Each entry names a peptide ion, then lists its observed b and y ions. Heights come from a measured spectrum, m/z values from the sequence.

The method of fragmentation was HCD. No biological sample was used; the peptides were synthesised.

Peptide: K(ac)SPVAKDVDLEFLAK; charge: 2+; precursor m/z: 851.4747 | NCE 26
147.113 6 y1
218.150 13 y2
258.145 16 b2
331.234 6 y3
355.198 2 b3
454.266 9 b4
478.302 9 y4
525.303 10 b5
607.345 4 y5
612.827 14 b11^2
624.845 4 y11^2
674.380 4 y12^2
686.361 14 b12^2
720.429 11 y6
722.906 100 y13^2
742.903 3 b13^2
766.422 14 y14^2
768.425 5 b7
778.422 1 b14^2
835.456 3 y7
867.493 1 b8
934.524 7 y8
982.520 9 b9
1049.551 16 y9
1177.646 12 y10
1224.647 6 b11
1248.683 20 y11
1347.752 3 y12
1371.715 4 b12
1444.805 17 y13
1484.800 4 b13
1555.837 2 b14

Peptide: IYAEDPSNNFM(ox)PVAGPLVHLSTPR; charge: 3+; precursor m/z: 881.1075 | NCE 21
277.155 33 b2
348.192 17 b3
477.234 12 b4
510.303 8 y9^2
538.814 17 y10^2
574.333 12 y11^2
592.261 38 b5
672.393 33 y13^2
710.394 8 y6
745.911 8 y14^2
819.445 8 y15^2
876.467 12 y16^2
933.488 4 y17^2
1019.600 4 y9
1025.531 100 y19^2
1076.621 12 y10
1083.044 33 y20^2
1147.565 21 y21^2
1183.084 42 y22^2
1298.536 8 b11
1343.779 8 y13

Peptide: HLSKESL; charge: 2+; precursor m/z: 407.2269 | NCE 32
110.071 100 Imm-H
132.102 24 y1
219.134 23 y2
233.642 2 b4^2
251.150 52 b2
298.164 13 b5^2
338.182 8 b3
341.680 16 b6^2
348.177 2 y3
466.277 6 b4
476.271 7 y4
563.304 18 y5
595.320 4 b5
676.388 9 y6
682.352 3 b6

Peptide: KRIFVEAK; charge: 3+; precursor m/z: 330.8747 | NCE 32
147.113 95 y1
218.150 100 y2
285.203 16 b2
347.193 23 y3
398.287 7 b3
431.761 7 y7^2
446.261 33 y4
545.356 20 b4
644.424 5 b5

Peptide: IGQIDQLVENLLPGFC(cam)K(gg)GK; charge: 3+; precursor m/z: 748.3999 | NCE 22
299.171 5 b3
412.255 3 b4
454.226 51 y7^2
510.768 6 y8^2
527.282 3 b5
606.303 2 y4
655.341 2 b6
688.853 2 y11^2
738.387 2 y12^2
753.371 1 y5
768.425 3 b7
794.929 2 y13^2
810.393 3 y6
858.959 2 y14^2
867.493 6 b8
907.445 100 y7
916.472 7 y15^2
973.014 6 y16^2
996.536 3 b9
1020.530 6 y8
1065.554 5 y18^2
1110.579 16 b10
1223.663 22 b11
1336.747 7 b12

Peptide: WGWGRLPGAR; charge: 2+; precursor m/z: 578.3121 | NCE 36
175.119 100 y1
244.108 17 b2
303.178 5 y3
363.722 3 y7^2
400.230 57 y4
456.762 5 y8^2
485.272 15 y9^2
487.209 3 b4
513.314 31 y5
643.310 20 b5
756.394 11 b6
910.468 14 b8
981.505 24 b9

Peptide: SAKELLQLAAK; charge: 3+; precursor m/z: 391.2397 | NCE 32
147.113 72 y1
159.076 13 b2
201.639 2 y4^2
218.150 74 y2
265.153 2 b5^2
287.171 13 b3
289.187 79 y3
321.695 2 b6^2
402.271 64 y4
416.214 51 b4
442.266 5 b8^2
443.274 2 y8^2
507.321 3 y9^2
513.303 78 b10^2
529.298 100 b5
642.382 25 b6
756.498 4 y7
770.441 5 b7
885.540 4 y8

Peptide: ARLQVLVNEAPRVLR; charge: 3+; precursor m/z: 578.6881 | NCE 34
175.119 76 y1
228.146 11 b2
235.148 2 b4^2
284.682 5 b5^2
288.203 5 y2
320.716 11 y5^2
341.230 16 b3
356.235 100 y6^2
387.271 4 y3
390.758 5 b7^2
420.756 3 y7^2
447.780 3 b8^2
469.288 13 b4
477.778 9 y8^2
512.301 7 b9^2
527.312 11 y9^2
568.357 39 b5
583.854 26 y10^2
633.388 36 y11^2
640.425 4 y5
674.396 10 b12^2
681.441 32 b6
697.417 29 y12^2
723.931 5 b13^2
753.959 45 y13^2
894.552 11 b8
1023.595 21 b9
1094.632 4 b10

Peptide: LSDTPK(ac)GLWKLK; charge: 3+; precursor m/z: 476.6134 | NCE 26
147.113 5 y1
201.123 11 b2
260.197 4 y2
316.150 1 b3
388.292 3 y3
417.198 3 b4
457.795 1 y7^2
506.321 67 y8^2
556.845 32 y9^2
574.371 6 y4
614.358 35 y10^2
657.874 100 y11^2
687.455 2 y5
741.378 1 b7
744.477 11 y6
914.582 3 y7
1011.635 16 y8
1168.636 2 b10

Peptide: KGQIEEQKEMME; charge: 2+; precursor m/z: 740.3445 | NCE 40
148.060 62 y1
186.124 37 b2
279.101 100 y2
314.182 72 b3
343.179 3 b6^2
407.209 6 b7^2
410.141 6 y3
427.266 50 b4
535.777 44 b9^2
556.309 37 b5
601.298 12 b10^2
667.279 16 y5
685.352 41 b6
813.410 53 b7
941.505 19 b8
1070.548 9 b9